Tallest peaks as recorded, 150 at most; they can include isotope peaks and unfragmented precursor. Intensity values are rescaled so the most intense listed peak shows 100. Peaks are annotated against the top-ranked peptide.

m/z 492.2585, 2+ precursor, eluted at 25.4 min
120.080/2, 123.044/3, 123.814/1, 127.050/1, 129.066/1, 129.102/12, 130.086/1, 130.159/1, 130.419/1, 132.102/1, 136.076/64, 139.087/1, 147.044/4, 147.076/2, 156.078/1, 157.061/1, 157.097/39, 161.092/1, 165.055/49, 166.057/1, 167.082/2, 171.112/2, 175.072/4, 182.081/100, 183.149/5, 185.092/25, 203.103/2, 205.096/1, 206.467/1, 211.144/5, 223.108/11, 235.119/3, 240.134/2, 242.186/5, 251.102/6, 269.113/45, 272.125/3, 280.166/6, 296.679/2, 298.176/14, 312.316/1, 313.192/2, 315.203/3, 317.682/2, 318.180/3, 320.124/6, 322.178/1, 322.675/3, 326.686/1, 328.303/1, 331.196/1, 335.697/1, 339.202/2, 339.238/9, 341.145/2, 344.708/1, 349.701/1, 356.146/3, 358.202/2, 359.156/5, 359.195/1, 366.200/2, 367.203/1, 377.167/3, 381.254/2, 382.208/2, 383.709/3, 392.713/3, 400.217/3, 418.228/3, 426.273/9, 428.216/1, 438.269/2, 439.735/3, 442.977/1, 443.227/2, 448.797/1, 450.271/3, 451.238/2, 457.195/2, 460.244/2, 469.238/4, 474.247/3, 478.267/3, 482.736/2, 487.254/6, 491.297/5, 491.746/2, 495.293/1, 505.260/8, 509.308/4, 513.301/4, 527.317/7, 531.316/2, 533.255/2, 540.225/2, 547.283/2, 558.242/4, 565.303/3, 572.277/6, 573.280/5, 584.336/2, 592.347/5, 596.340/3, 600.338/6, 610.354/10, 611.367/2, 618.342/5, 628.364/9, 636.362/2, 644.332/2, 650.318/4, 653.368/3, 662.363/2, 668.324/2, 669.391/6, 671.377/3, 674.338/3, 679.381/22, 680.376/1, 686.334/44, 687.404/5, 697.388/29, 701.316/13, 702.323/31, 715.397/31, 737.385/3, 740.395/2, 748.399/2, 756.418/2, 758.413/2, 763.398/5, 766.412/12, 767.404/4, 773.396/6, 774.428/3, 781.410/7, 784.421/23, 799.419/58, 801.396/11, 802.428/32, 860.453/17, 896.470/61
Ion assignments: 136.08 imm Y | 147.08 SS-CO internal | 157.06 SS-H2O internal | 157.10 a(2) | 167.08 b(2)-H2O | 175.07 SS internal | 182.08 y(1) | 183.15 PL-CO internal | 185.09 b(2) | 203.10 TT internal | 211.14 PL internal | 242.19 LK internal | 251.10 y(2)-H2O | 269.11 y(2) | 280.17 b(3)-H2O | 298.18 b(3) | 331.20 KTT internal | 339.24 PLK internal | 356.15 y(3) | 358.20 b(7) 2+ | 377.17 TTSS internal | 392.71 b(8)-H2O 2+ | 400.22 y(7) 2+ | 418.23 KTTS internal | 426.27 b(4) | 439.74 y(8)-H2O 2+ | 457.20 y(4) | 509.31 b(5)-H2O | 527.32 b(5) | 540.23 y(5)-H2O | 558.24 y(5) | 610.35 b(6)-H2O | 628.36 b(6) | 668.32 y(6)-H2O | 686.33 y(6) | 687.40 a(7) | 697.39 b(7)-H2O | 715.40 b(7) | 781.41 y(7)-H2O | 784.42 b(8)-H2O | 799.42 y(7) | 802.43 b(8) | 896.47 y(8)
Candidate sequences:
* SPLKTTSSY (firm, 99%)
Mods: none | Formula: C43H70N10O16 | Matched intensity: 63% | From protein: Protein POF1B (POF1B, Q8WVV4) | Protein positions: 76-84 | Species: Homo sapiens | Precursor neutral mass: 982.502 Da | Residues the ladder does not order: none

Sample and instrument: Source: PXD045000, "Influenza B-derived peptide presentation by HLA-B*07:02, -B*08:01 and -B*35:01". Sample organism: Homo sapiens. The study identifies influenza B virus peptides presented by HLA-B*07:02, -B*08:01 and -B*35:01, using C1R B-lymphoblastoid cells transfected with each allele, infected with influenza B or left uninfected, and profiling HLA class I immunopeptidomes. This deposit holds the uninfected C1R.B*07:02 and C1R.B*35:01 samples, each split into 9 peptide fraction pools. Recorded for this sample: strain: C1R.B*35:01; material: B-lymphoblastoid cells; genotype: transfected with HLA-B*35:01; treatment: uninfected; extract: HLA class I peptides immunopurified with W6/32 antibody; fraction: pool 8. Enzyme field: none; sample not digested. The experiment used Q Exactive as its mass spectrometer.